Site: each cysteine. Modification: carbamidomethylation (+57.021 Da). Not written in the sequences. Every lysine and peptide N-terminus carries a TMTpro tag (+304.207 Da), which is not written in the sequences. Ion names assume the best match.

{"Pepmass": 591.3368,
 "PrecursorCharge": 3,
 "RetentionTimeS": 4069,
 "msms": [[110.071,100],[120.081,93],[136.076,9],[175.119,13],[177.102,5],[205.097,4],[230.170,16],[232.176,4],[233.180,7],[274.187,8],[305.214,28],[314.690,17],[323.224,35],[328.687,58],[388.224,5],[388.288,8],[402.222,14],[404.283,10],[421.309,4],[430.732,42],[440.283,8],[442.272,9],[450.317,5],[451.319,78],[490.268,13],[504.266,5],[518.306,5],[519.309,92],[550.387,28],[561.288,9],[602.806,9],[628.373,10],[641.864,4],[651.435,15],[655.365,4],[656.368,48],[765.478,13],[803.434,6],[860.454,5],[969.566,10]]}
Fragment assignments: y(1)+ +K at 451.319, y(2)+ +V at 550.387, y(3)+ +T at 651.435, y(4)+ +N at 765.478, y(6)+ +GF at 969.566, b(1)+ +V at 404.283, b(2)+ +D at 519.309, b(3)+ +H at 656.368, b(3)++ at 328.687, b(4)+ +F at 803.434, b(4)++ at 402.222, b(5)+ +G at 860.454, b(5)++ at 430.732, b(6)++ +F at 504.266, b(7)++ +N at 561.288, b(8)-H2O++ at 602.806, a(3)+ at 628.373, int FG-CO at 177.102, int FG at 205.097, imm(H) at 110.071, imm(F) at 120.081, whole tag at 305.214
Candidate peptides: {"VDHFGFNTVK": "almost certain"}
Mods: only the fixed ones | Chemical formula: C70[13C]14H128N16[15N]4O21 | Intensity explained: 80% | Protein match: Lysosomal Pro-X carboxypeptidase (PRCP, P42785) | Species: Homo sapiens | Observed mass: 1770.989 Da | Residues whose order the peaks leave open: none

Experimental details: The sample material stems from Homo sapiens. Enzymatic digestion was performed using trypsin. The mass spectrometer used was Orbitrap Exploris 480, with HCD as the fragmentation method.